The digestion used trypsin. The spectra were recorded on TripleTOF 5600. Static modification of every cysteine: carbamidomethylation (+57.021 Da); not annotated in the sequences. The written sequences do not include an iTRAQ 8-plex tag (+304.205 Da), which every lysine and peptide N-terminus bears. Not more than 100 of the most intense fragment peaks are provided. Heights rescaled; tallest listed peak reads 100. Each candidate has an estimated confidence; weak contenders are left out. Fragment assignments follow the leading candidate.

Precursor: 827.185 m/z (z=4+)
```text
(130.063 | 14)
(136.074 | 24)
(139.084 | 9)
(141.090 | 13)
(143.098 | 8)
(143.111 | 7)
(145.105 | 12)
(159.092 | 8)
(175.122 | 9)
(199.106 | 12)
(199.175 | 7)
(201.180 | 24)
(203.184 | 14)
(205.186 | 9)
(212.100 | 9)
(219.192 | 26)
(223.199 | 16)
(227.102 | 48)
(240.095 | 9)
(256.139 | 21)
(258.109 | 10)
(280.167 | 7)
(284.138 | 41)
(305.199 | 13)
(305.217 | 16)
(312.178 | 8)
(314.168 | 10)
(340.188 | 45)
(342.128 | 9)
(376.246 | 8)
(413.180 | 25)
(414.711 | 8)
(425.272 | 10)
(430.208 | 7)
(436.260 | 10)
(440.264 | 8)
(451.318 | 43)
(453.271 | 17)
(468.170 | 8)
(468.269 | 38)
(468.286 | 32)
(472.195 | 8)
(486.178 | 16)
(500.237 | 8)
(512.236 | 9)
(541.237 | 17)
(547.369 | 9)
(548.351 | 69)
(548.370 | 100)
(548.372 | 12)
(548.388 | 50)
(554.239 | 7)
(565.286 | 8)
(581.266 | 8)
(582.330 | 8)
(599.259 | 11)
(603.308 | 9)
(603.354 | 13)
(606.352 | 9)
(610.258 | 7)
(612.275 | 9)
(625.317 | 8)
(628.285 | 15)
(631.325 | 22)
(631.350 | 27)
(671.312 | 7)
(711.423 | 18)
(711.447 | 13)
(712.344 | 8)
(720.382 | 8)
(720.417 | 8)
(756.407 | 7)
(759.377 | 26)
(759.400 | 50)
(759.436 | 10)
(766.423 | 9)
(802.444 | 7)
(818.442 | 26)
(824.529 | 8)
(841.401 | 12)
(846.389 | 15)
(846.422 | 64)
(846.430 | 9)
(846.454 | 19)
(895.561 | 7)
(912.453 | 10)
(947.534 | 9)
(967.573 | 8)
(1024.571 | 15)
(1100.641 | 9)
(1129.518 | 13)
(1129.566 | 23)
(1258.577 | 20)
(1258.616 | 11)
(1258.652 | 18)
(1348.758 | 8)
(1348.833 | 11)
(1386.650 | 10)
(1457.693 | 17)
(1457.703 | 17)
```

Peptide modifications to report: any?
Modifications to report: none.

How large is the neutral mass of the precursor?
Using (m/z − 1.00728) × 4, the mass is 3304.711 Da.

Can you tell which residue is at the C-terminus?
Lysine (K).

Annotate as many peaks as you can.
451.318 = y1; 548.370 = y2; 711.423 = y3; 824.529 = y4; 895.561 = y5; 1024.571 = y16²⁺; 468.269 = b1; 631.350 = b2; 759.400 = b3; 846.430 = b4; 1129.566 = b6; 1258.616 = b7; 1386.650 = b8; 1457.703 = b9; 603.354 = a2; 818.442 = a4; 340.188 = int. PEL; 342.128 = int. DPE; 413.180 = int. PWE; 453.271 = int. PELL; 612.275 = int. PWEQA; 136.074 = imm(Y); 159.092 = imm(W)

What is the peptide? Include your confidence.
1) YYQSPWEQAISGDPELLEALYPK 99%